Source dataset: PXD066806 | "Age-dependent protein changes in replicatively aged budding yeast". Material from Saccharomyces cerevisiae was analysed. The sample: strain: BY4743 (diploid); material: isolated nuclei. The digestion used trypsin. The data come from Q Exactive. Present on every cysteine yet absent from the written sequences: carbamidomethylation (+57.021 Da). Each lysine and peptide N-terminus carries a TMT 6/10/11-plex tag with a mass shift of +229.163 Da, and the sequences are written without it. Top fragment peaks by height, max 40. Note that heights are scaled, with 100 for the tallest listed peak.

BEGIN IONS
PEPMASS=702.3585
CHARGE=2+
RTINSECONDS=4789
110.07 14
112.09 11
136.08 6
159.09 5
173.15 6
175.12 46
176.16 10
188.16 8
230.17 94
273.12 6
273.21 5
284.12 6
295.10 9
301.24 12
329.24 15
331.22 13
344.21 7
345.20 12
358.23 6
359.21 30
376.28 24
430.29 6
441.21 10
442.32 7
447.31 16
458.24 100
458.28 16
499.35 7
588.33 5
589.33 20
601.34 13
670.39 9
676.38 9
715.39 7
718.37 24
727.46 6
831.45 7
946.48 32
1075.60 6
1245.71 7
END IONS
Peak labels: 458.24 -> y4 | 230.17 -> cleaved tag | 175.12 -> y1 | 946.48 -> b6 | 359.21 -> b1 | 718.37 -> b4 | 589.33 -> b3 | 458.28 -> b2 | 331.22 -> a1 | 112.09 -> imm. R-NH3 | 441.21 -> y4-NH3 | 831.45 -> b5 | 284.12 -> int. DPA | 430.29 -> a2 | 273.12 -> y2-NH3
Peptide call: EVMELDPADR, 99%
Modifications: only the fixed ones
Calculated mass: 1402.6965 Da
Matched intensity: 64%
Cleavages seen: 7 of 9
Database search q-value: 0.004